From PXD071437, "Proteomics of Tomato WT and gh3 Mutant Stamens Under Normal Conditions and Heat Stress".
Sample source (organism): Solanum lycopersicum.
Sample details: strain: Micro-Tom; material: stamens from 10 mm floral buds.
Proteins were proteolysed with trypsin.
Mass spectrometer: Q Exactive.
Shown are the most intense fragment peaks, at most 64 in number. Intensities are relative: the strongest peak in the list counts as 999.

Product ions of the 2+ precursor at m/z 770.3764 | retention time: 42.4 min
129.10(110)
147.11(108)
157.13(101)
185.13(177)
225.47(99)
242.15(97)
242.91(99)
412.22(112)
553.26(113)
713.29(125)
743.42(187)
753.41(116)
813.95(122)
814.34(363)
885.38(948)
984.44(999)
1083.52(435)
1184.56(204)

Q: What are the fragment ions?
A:
147.11	y1+ +K
553.26	y5+
713.29	y6+ +C[Carbamidomethyl]
814.34	y7+ +T
885.38	y8+ +A
984.44	y9+ +V
1083.52	y10+ +V
1184.56	y11+ +T
185.13	b2+ +LA
242.15	b3+ +G
129.10	y1-H2O+
157.13	a2+

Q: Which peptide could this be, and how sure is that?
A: LAGNTVVATC[Carbamidomethyl]GGYEK
ID confidence: near certain, 99%

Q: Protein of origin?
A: Enoyl reductase (ER) domain-containing protein (LOC101265286, A0A3Q7FCX9), residues 455 to 469.